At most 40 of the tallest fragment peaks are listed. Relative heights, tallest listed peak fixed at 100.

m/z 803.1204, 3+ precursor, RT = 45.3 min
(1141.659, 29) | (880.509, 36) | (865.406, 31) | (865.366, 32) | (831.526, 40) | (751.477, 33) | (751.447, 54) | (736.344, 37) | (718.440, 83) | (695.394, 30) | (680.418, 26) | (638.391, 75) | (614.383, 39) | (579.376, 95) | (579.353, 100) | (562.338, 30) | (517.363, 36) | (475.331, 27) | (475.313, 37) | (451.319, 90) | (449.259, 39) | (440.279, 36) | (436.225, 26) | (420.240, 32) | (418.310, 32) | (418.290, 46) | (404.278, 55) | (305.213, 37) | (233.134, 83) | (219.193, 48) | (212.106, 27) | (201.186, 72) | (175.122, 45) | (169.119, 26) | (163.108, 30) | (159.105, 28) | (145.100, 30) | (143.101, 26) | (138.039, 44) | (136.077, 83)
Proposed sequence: (itraq8)-IGYIEQTEIFQTTPPPLR
Match confidence: 0.90
Alternatives: none found
Modifications: an iTRAQ 8-plex tag on the N-terminus; Chemical formula: C104[13C]7H175N26[15N]O32; Calculated monoisotopic mass: 2406.3102 Da; Error: +12.1 ppm; Matched intensity: 30%; Backbone bonds with an ion: 8 of 17; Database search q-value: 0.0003; Order not fixed by the main ion series: Q6-T12, P14-L17
Fragment matches:
- Y immonium, 136.077
- y1, 175.122
- cleaved tag, 305.213
- b1, 418.290
- b2, 475.313
- y5-NH3, 562.338
- y5, 579.353
- b3, 638.391
- y6, 680.418
- b4, 751.477
- b5, 880.509

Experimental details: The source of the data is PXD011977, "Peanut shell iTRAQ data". Sample source (organism): Arachis hypogaea. The sample: run type: fraction series; material: shell; extract: high-pH reversed-phase peptide fraction; itraq channels: mixed treatment conditions. The protease here was trypsin. Data were collected on TripleTOF 5600.